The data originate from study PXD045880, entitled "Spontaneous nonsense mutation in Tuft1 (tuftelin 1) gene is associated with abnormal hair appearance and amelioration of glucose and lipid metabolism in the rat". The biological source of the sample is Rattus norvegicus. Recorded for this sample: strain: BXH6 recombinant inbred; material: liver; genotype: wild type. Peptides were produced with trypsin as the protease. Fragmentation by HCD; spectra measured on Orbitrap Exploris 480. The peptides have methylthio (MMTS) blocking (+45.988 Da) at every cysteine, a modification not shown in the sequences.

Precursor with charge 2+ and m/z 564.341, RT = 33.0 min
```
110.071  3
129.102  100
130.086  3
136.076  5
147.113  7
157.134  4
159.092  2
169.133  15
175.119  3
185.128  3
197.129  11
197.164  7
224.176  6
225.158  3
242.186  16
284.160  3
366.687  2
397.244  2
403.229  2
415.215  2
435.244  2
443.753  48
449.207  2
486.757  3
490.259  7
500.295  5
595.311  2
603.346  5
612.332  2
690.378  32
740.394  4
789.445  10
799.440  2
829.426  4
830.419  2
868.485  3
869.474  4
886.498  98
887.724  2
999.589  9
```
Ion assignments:
147.11 → y1
403.23 → y3
490.26 → y4
603.35 → y5
690.38 → y6
789.45 → y7
886.50 → y8
443.75 → y8^2+
999.59 → y9
500.30 → y9^2+
242.19 → b2
129.10 → y1-H2O
130.09 → y1-NH3
868.49 → y8-H2O
869.47 → y8-NH3
435.24 → y8-NH3^2+
224.18 → b2-H2O
225.16 → b2-NH3
169.13 → int(PV-CO)
197.13 → int(PV)
284.16 → int(PVS)
397.24 → int(LPVS)
612.33 → int(PVSLSQ)
Interpretation: KLPVSLSQQK [99%]
Mods: none
Chemical formula: C50H90N14O15
Theoretical neutral mass: 1126.6710 Da
Explained intensity: 88%
Cleavages seen: 8 of 9
Precursor neutral mass: 1126.667 Da